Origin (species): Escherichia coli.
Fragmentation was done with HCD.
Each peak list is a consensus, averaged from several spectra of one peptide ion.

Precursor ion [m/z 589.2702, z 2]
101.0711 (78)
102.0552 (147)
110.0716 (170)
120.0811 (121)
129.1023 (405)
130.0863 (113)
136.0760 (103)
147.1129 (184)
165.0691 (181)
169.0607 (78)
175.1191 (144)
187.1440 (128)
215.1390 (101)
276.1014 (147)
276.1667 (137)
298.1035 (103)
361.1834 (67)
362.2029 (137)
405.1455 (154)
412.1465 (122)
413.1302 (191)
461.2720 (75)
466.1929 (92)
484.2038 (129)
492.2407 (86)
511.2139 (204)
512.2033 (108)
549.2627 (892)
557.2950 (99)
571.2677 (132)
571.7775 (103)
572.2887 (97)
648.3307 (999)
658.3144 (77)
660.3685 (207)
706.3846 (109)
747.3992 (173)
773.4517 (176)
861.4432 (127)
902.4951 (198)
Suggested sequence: EGEN[Deamidated]VVGSETR
Match confidence: almost certain
PTMs: deamidation on N4; Intensity explained: 43%; Cleavages seen: 6 of 10; Protein: Protein RecA (recA, P0A7G6); Order not fixed by the main ion series: E1-N4, S8-E9
Fragment matches: y6+ = 648.33, y5+ = 549.26, b4-H2O+ = 413.13, y7+ = 747.40, a1+ = 102.06, y1+ = 175.12, y2+ = 276.17, b5-H2O+ = 512.20, b3-H2O+ = 298.10, y4+ = 492.24, b2-H2O+ = 169.06